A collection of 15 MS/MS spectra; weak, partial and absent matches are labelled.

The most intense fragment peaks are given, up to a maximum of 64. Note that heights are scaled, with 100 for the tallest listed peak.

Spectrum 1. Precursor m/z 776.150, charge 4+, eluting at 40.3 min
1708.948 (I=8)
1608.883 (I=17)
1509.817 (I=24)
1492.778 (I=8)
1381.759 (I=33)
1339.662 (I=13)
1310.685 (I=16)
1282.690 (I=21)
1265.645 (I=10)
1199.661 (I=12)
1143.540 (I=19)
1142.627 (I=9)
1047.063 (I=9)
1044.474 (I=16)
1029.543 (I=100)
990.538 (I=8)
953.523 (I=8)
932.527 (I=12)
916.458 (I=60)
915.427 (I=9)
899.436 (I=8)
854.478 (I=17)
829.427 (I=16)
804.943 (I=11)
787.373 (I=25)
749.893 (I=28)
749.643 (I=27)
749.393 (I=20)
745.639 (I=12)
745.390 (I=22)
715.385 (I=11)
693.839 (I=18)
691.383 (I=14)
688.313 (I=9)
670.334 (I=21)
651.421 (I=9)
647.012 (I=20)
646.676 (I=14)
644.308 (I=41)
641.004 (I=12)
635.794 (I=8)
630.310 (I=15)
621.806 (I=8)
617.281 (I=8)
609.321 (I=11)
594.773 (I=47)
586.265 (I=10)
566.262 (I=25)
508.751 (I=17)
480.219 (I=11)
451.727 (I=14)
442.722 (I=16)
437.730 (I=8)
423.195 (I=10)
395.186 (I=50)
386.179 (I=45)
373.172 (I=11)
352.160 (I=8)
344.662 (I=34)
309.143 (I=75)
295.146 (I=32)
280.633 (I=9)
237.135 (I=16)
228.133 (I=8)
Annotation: no ion series assigned
Candidate: no peptide assigned
Neutral mass: 3100.571 Da

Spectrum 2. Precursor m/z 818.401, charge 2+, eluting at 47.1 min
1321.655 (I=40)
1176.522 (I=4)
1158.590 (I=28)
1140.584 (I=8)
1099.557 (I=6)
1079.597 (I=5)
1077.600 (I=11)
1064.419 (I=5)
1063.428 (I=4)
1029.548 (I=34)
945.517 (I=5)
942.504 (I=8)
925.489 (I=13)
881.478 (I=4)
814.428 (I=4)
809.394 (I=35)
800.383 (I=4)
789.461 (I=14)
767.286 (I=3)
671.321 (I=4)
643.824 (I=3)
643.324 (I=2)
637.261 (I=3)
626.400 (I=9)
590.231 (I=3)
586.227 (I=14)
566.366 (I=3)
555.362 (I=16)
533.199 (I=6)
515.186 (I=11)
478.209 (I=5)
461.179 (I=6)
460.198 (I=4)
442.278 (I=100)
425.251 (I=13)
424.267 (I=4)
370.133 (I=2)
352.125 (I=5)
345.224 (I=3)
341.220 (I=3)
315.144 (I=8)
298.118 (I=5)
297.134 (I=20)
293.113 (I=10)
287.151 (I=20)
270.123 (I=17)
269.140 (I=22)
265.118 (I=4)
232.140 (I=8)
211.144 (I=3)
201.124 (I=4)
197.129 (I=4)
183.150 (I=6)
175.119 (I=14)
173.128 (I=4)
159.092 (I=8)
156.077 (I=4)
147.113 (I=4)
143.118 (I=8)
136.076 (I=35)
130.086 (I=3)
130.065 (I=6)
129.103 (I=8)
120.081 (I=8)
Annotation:
175.119,y1
232.140,y2
345.224,y3
442.278,y4
555.362,y5
626.400,y6
789.461,y7
1029.548,y9
1158.590,y10
1321.655,y11
315.144,b2
478.209,b3
424.267,y4-18
425.251,y4-17
925.489,y8-17
1140.584,y10-18
297.134,b2-18
298.118,b2-17
460.198,b3-18
461.179,b3-17
590.231,b4-17
1063.428,b8-18
1064.419,b8-17
1176.522,b9-18
287.151,a2
809.394,p-18^2
183.150,int. LP-28
211.144,int. LP
265.118,int. YE-28
293.113,int. YE
352.125,int. ESH(ox)-18
370.133,int. ESH(ox)
533.199,int. YESH(ox)
136.076,immonium Y
159.092,immonium W
Candidate: QWYESH(ox)YALPLGR
Conf.: leaning, 75%
Neutral mass: 1634.787 Da

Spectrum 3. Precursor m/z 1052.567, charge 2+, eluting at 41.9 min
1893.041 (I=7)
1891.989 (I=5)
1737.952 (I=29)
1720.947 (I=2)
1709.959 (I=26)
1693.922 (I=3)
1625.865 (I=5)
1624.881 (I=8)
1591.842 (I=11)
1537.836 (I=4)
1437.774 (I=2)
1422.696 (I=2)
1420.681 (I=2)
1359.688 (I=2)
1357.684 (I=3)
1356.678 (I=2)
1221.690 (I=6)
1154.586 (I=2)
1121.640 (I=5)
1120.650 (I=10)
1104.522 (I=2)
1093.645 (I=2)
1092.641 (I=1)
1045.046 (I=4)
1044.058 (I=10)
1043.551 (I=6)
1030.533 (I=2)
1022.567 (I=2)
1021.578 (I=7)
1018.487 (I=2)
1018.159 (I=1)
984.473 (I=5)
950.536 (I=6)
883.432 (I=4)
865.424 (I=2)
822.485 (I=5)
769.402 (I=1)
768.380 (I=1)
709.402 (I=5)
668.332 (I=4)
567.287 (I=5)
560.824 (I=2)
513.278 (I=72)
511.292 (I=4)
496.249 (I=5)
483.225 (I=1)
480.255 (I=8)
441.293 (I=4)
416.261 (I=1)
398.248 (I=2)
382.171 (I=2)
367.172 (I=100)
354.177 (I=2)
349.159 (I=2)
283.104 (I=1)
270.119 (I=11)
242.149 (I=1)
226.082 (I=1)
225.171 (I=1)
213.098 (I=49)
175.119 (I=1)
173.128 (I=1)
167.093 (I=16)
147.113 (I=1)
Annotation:
213.098,y1
270.119,y2
367.172,y3
480.255,y4
567.287,y5
668.332,y6
883.432,y8
984.473,y9
1154.586,y11
1591.842,y15
398.248,b3
513.278,b4
709.402,b6
822.485,b7
950.536,b8
1021.578,b9
511.292,b9^2
1120.650,b10
560.824,b10^2
1221.690,b11
1537.836,b14
1624.881,b15
1737.952,b16
1891.989,b18
349.159,y3-18
865.424,y8-18
496.249,b4-17
1720.947,b16-17
1709.959,a16
1043.551,p-18^2
1044.058,p-17^2
242.149,int. IQ
Candidate: RIQDPVLQAVTSQTSLPGH(cam)
Conf.: fairly confident, 90%
Calculated monoisotopic mass: 2103.1073 Da
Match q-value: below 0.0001
Source protein: tRNA (guanine-N(7)-)-methyltransferase (METTL1, Q9UBP6)
Protein's organism: Homo sapiens
Neutral mass: 2103.119 Da

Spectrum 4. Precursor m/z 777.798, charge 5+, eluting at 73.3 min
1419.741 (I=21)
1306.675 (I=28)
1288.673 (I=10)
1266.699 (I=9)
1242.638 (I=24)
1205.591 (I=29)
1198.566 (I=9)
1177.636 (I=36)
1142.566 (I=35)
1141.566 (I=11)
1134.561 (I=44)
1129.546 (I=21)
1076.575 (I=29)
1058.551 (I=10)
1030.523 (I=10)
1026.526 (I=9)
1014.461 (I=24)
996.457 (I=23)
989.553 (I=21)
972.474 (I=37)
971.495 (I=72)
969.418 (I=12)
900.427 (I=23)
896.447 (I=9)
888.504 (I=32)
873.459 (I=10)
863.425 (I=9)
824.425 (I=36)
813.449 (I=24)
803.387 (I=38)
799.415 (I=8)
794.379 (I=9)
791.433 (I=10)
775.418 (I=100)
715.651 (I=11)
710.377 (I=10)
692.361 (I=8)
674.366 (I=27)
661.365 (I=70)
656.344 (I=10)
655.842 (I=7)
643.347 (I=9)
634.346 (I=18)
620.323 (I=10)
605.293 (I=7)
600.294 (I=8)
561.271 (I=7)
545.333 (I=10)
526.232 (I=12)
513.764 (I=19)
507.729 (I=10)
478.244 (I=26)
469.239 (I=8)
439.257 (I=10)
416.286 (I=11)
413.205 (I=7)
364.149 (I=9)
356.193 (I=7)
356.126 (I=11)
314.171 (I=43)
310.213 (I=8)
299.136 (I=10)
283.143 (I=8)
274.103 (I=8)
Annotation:
416.286,y4
545.333,y5
674.366,y6
775.418,y7
888.504,y8
989.553,y9
1076.575,y10
1177.636,y11
1306.675,y12
1419.741,y13
710.377,y13^2
314.171,b3
1129.546,b10
1242.638,b11
803.387,b14^2
1288.673,y12-18
873.459,y16-17^2
794.379,b14-18^2
274.103,int. SEG
310.213,int. PVI
364.149,int. FTD
439.257,int. PVIE
Candidate: IAELSEDDQKIFTDLQSEGFPVIETSTLTEEGVIK with an M+3 precursor
Conf.: fairly confident, 90%
Calculated monoisotopic mass: 3880.9357 Da
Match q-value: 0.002
Source protein: GTP-binding protein 4 (GTPBP4, Q9BZE4)
Protein's organism: Homo sapiens
Neutral mass: 3883.954 Da (M+3 peak)

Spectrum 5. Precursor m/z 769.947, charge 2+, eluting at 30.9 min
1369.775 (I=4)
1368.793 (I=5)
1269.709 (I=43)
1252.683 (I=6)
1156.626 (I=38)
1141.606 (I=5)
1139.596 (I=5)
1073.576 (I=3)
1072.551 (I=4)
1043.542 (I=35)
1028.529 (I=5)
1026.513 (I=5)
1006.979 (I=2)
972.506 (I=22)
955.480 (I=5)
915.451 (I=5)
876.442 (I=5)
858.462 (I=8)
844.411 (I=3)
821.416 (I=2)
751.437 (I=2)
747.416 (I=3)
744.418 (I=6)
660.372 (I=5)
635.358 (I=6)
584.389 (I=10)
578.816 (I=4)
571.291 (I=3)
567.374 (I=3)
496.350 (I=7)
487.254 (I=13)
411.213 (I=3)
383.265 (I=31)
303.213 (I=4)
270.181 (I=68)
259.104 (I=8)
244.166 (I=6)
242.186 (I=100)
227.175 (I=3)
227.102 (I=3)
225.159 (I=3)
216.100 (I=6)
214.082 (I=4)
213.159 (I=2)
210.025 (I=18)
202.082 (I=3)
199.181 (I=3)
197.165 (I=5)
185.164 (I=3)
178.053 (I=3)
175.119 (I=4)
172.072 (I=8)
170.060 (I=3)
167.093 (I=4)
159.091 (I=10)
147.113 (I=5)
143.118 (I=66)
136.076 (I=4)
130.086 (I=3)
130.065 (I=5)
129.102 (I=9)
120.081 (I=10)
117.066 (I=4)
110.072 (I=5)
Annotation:
147.113,y1
303.213,y2
584.389,y5
744.418,y6
858.462,y7
972.506,y8
1043.542,y9
1156.626,y10
578.816,y10^2
1269.709,y11
635.358,y11^2
270.181,b2
383.265,b3
496.350,b4
129.102,y1-18
130.086,y1-17
955.480,y8-17
1026.513,y9-17
1139.596,y10-17
1252.683,y11-17
143.118,a1
242.186,a2
185.164,int. VI-28
199.181,int. IL-28
213.159,int. VI
227.175,int. IL
Candidate: (cam)-LVILANNC(cam)PALRK
Conf.: leaning, 65%
Neutral mass: 1537.879 Da

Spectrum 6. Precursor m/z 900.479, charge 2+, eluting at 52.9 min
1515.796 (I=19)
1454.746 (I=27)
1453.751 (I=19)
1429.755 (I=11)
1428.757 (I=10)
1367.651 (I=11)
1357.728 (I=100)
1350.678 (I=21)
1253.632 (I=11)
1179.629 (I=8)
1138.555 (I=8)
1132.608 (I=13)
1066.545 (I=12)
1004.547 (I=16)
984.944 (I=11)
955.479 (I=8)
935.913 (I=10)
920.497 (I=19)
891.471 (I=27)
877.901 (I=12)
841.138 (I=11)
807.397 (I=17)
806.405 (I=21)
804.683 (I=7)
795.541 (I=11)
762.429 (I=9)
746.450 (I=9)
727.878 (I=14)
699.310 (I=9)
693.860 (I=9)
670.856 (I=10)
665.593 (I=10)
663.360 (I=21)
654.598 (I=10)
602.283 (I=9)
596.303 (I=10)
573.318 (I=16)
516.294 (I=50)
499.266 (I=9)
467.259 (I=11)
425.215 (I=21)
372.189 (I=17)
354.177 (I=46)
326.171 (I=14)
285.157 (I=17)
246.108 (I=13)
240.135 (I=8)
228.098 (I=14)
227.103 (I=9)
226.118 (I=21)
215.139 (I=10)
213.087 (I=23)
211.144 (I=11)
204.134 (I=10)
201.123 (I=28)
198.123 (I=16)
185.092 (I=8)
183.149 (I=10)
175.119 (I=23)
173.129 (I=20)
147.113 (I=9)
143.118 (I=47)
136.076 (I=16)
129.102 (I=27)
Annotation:
175.119,y1
516.294,y4
663.360,y5
762.429,y6
891.471,y7
1004.547,y8
1132.608,y9
1357.728,y11
1428.757,y12
1515.796,y13
285.157,b2
372.189,b3
499.266,y4-17
670.856,y11-17^2
354.177,b3-18
425.215,b4-18
143.118,a1
198.123,int. PQ-28
226.118,int. PQ
467.259,int. PQQI
596.303,int. PQQIE
1429.755,y12 isotope
Candidate: (cam)-INSAPQQIEVFPPFR
Conf.: leaning, 70%
Neutral mass: 1798.943 Da

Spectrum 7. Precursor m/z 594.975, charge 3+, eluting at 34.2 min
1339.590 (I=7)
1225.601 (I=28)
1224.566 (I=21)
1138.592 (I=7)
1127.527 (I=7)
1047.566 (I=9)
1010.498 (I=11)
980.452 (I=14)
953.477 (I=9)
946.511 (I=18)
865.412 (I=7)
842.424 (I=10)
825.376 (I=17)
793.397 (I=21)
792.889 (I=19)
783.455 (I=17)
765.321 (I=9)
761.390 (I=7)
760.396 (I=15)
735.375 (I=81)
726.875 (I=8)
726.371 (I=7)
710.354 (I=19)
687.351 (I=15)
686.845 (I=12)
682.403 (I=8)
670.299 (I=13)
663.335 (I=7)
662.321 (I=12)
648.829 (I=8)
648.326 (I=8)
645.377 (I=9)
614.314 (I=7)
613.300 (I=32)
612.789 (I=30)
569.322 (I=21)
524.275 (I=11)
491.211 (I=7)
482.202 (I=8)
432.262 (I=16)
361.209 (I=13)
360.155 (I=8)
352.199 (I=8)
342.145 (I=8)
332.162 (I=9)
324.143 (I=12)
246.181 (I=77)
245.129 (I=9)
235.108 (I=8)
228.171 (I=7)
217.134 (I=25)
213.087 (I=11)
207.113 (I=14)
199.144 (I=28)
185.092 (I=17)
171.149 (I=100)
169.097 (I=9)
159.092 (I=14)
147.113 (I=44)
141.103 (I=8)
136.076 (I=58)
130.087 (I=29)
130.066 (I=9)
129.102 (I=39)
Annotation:
147.113,y1
246.181,y2
361.209,y3
524.275,y4
710.354,y5
825.376,y6
1010.498,y7
1138.592,y8
686.845,y10^2
735.375,y11^2
792.889,y12^2
842.424,y13^2
199.144,b2
129.102,y1-18
130.087,y1-17
228.171,y2-18
726.371,y11-18^2
171.149,a2
185.092,int. DP-28
207.113,int. FS-28
213.087,int. DP
217.134,int. PF-28
235.108,int. FS
245.129,int. PF
332.162,int. PFS
360.155,int. DPF
645.377,int. PFSKK(cam)
760.396,int. PFSKK(cam)D
136.076,immonium Y
159.092,immonium W
687.351,y10^2 isotope
726.875,y11-18^2 isotope
793.397,y12^2 isotope
Candidate: VVDPFSKK(cam)DWYDVK
Conf.: tentative, 40%
Could also be: VVDPFSK(cam)KDWYDVK (doubtful, 35%)
Neutral mass: 1781.903 Da

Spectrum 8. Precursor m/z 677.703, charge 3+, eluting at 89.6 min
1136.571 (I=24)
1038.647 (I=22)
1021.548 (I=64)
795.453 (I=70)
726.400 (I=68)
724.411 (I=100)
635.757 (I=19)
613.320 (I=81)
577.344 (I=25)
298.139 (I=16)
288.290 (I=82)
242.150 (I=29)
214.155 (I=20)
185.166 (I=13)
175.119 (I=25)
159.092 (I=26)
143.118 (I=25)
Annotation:
175.119,y1
577.344,y5
724.411,y6
795.453,y7
1021.548,y9
242.150,b2
613.320,b5
726.400,b6
143.118,a1
214.155,a2
298.139,int. PEA
Candidate: (cam)-LALEELVAGGPEAFAAFLR
Conf.: tentative, 40%
Neutral mass: 2030.087 Da

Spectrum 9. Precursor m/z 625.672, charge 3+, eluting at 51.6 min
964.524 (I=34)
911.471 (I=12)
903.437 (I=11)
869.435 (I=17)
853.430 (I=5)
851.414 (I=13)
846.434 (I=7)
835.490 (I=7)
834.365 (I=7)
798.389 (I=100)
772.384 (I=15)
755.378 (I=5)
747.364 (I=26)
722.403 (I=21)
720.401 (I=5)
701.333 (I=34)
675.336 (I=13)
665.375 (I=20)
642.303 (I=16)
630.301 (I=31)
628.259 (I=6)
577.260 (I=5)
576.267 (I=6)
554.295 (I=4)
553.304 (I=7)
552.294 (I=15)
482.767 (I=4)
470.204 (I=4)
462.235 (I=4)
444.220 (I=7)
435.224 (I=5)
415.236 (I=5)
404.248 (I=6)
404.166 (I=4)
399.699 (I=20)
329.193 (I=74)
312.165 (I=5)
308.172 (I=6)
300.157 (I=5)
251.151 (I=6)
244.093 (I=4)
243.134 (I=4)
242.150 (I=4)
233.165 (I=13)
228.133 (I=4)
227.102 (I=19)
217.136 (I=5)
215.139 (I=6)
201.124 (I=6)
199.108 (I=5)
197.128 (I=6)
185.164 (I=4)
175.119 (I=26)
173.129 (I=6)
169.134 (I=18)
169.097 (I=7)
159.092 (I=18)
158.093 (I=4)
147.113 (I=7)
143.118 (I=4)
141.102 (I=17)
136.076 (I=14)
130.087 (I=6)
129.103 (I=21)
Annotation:
175.119,y1
329.193,y3
444.220,y4
630.301,y5
701.333,y6
798.389,y7
399.699,y7^2
911.471,y8
415.236,b3
552.294,b4
665.375,b5
722.403,b6
835.490,b7
964.524,b8
482.767,b8^2
158.093,y1-17
312.165,y3-17
141.102,int. PA-28
169.097,int. PA
215.139,int. LE-28
243.134,int. LE
251.151,int. HL
300.157,int. GLE
308.172,int. HLG
470.204,int. PAWD
159.092,immonium W
Candidate: (ac)-LMKHLGLEIPAWDGPR
Conf.: tentative, 45%
Could also be: LMK(ac)HLGLEIPAWDGPR (tentative, 40%)
Source protein: NAD-dependent protein deacylase sirtuin-6 (SIRT6, Q8N6T7)
Protein's organism: Homo sapiens
Neutral mass: 1873.994 Da

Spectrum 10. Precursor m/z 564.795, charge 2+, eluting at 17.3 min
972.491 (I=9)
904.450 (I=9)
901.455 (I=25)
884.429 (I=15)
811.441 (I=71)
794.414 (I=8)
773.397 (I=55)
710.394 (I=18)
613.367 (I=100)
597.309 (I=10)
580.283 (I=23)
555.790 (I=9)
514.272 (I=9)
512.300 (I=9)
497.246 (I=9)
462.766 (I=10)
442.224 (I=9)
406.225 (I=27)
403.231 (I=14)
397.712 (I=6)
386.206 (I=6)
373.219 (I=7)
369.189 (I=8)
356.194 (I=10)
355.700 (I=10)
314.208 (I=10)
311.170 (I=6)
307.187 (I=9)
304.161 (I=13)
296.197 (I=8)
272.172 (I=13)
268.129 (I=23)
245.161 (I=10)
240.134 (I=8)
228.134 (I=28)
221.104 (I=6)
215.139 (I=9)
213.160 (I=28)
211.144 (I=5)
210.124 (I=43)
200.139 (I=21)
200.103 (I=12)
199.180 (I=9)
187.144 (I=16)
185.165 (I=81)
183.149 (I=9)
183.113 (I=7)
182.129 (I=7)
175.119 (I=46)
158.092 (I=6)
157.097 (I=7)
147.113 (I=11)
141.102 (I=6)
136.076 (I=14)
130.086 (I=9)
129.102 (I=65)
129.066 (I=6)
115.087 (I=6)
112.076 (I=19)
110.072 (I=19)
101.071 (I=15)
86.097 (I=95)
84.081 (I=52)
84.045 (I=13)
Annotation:
175.119,y1
304.161,y2
403.231,y3
613.367,y5
307.187,y5^2
773.397,y6
901.455,y7
972.491,y8
157.097,b1
228.134,b2
356.194,b3
158.092,y1-17
386.206,y3-17
884.429,y7-17
442.224,y7-18^2
210.124,b2-18
129.102,a1
200.139,a2
555.790,p-18^2
183.149,int. PI-28
185.165,int. IV-28
200.103,int. AQ
211.144,int. PI
213.160,int. IV
84.045,immonium E-18
84.081,immonium K-17
86.097,immonium L/I
101.071,immonium Q
Candidate: (fo)-KAQC(cam)PIVER
Conf.: leaning, 80%
Could also be: K(fo)AQC(cam)PIVER (doubtful, 10%)
Source protein: Small ribosomal subunit protein uS7 (RPS5, P46782)
Protein's organism: Homo sapiens
Neutral mass: 1127.575 Da

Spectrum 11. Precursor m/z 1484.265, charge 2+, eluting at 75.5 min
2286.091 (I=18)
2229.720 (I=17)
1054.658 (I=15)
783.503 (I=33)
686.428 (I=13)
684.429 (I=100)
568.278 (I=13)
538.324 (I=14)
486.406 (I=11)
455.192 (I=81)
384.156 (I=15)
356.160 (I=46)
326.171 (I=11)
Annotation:
684.429,y6
783.503,y7
1054.658,y10
384.156,b2
455.192,b3
568.278,b4
356.160,a2
326.171,int. PLD
538.324,int. PLDLV
Candidate: (cam)-YYALC(cam)GFGGVLSC(cam)GLTHTAVVPLDLVK
Conf.: tentative, 40%
Neutral mass: 2966.515 Da

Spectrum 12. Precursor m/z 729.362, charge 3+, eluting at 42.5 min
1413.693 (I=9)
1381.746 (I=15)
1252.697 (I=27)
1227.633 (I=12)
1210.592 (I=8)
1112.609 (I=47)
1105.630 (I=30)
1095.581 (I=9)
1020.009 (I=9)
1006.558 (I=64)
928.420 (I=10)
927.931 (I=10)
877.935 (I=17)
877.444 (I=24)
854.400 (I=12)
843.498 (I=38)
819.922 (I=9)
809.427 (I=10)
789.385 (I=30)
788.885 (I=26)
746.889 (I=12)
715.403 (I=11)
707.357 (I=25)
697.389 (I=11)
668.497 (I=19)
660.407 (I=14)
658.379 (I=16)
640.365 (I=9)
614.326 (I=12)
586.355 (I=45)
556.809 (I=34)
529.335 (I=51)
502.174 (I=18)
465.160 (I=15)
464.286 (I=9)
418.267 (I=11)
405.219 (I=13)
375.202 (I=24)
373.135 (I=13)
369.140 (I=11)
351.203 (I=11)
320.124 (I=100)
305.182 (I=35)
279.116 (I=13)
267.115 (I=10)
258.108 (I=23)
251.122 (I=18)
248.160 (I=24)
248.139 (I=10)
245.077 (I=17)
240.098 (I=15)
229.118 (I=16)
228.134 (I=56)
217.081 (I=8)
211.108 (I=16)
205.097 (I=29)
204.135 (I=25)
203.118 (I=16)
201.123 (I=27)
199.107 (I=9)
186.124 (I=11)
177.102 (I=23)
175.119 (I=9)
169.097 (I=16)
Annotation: no ion series assigned
Candidate: unassigned
Neutral mass: 2185.064 Da

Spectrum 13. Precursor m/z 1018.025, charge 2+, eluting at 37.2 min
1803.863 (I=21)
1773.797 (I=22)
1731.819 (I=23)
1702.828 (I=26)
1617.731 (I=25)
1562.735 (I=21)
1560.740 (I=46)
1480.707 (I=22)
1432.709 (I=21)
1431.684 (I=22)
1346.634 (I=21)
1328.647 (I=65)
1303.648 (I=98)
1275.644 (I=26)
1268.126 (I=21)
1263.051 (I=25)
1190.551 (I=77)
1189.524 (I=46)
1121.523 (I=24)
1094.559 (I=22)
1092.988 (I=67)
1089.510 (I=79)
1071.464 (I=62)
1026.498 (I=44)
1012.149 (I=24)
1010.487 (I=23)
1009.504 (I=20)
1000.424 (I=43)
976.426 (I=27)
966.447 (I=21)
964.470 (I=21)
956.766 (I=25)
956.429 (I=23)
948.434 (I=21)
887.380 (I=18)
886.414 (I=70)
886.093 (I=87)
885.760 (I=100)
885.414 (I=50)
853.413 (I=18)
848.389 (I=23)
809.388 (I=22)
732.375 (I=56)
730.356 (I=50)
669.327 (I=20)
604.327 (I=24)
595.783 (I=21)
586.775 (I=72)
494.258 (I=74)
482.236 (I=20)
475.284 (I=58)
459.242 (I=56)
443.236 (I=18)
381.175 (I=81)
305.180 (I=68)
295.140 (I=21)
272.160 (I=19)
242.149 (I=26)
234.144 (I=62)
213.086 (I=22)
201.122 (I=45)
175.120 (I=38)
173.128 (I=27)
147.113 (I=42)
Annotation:
147.113,y1
234.144,y2
305.180,y3
475.284,y5
604.327,y6
732.375,y7
443.236,b4
669.327,b6
976.426,b8
1089.510,b9
1190.551,b10
595.783,b10^2
1303.648,b11
1431.684,b12
1560.740,b13
809.388,b14^2
586.775,b10-18^2
948.434,a8
1275.644,a11
1009.504,p-17^2
242.149,int. GLA
272.160,int. LAS
Candidate: (cam)-ATGRPEC(cam)FLTIQEGLASK
Conf.: tentative, 60%
Neutral mass: 2034.035 Da

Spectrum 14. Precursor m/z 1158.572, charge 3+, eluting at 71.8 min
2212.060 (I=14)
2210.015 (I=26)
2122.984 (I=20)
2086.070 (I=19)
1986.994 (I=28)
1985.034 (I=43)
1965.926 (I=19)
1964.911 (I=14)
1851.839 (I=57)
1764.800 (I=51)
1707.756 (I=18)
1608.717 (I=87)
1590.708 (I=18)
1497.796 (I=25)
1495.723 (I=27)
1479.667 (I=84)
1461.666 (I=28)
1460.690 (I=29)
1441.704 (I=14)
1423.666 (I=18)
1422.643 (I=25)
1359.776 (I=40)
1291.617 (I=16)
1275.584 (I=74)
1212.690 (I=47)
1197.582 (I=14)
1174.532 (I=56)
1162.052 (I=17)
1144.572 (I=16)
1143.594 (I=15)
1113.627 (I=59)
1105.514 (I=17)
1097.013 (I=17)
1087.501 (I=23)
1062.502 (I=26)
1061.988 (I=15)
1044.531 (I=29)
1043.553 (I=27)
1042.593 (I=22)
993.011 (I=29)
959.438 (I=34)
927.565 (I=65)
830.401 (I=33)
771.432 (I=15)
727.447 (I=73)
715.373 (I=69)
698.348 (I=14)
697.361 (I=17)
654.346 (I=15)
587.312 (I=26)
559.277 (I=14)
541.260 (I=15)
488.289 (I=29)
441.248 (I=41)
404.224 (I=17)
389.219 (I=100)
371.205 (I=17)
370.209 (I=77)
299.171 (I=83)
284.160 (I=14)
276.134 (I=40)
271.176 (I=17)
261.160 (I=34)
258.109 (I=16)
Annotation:
404.224,y3
727.447,y6
927.565,y8
1042.593,y9
1113.627,y10
1212.690,y11
1359.776,y12
1985.034,y17
993.011,y17^2
2086.070,y18
1143.594,y20^2
1495.723,y26^2
299.171,b3
370.209,b4
271.176,a3
Candidate: NALAIAANC(cam)C(cam)QSITPDEFHFVADSLPLLTQR with an M+1 precursor
Conf.: tentative, 50%
Could also be: NALAIAAN(deam)C(cam)C(cam)QSITPDEFHFVADSLPLLTQR (doubtful, 30%); NALAIAANC(cam)C(cam)Q(deam)SITPDEFHFVADSLPLLTQR (doubtful, 5%)
Source protein: E3 ubiquitin-protein ligase TRIP12 (TRIP12, Q14669)
Protein's organism: Homo sapiens
Neutral mass: 3472.694 Da (M+1 peak)

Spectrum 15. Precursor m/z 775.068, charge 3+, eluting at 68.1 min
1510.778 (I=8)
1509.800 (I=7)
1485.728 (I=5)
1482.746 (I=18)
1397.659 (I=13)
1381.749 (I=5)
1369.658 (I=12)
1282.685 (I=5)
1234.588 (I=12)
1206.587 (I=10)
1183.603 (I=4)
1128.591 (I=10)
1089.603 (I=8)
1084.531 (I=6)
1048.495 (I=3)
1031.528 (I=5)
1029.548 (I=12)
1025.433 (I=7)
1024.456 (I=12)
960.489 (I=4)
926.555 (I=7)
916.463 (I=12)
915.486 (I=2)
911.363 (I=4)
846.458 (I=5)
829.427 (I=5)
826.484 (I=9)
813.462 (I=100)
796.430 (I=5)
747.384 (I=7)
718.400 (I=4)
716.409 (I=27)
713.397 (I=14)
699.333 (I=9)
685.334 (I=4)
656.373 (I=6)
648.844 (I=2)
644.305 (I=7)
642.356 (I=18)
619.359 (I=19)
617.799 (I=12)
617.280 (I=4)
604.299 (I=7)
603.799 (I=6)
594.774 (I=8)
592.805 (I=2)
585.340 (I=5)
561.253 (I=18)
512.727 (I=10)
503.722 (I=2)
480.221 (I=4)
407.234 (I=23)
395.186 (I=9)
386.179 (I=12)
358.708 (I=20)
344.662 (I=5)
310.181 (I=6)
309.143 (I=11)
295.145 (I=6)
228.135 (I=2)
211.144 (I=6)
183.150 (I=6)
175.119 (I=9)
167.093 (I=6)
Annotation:
175.119,y1
619.359,y5
310.181,y5^2
716.409,y6
358.708,y6^2
813.462,y7
407.234,y7^2
926.555,y8
1089.603,y9
846.458,y14^2
911.363,b7
1024.456,b8
512.727,b8^2
561.253,b9^2
1234.588,b10
617.799,b10^2
1397.659,b11
699.333,b11^2
1031.528,b17^2
796.430,y7-17
503.722,b8-18^2
1206.587,a10
1369.658,a11
183.150,int. LP-28
211.144,int. LP
295.145,int. FF
Candidate: EAFFHQELPLYIPPPIFSR with a sodium ion in place of a proton (+21.982 Da); the site is not settled
Conf.: fairly confident, 90%
Source protein: General transcription factor 3C polypeptide 5 (GTF3C5, Q9Y5Q8)
Protein's organism: Homo sapiens
Neutral mass: 2322.182 Da

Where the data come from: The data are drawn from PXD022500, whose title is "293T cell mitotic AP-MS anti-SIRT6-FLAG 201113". Sample: Homo sapiens. The protein sample was treated with trypsin for digestion. The instrument was Q Exactive HF, and the fragmentation method was HCD.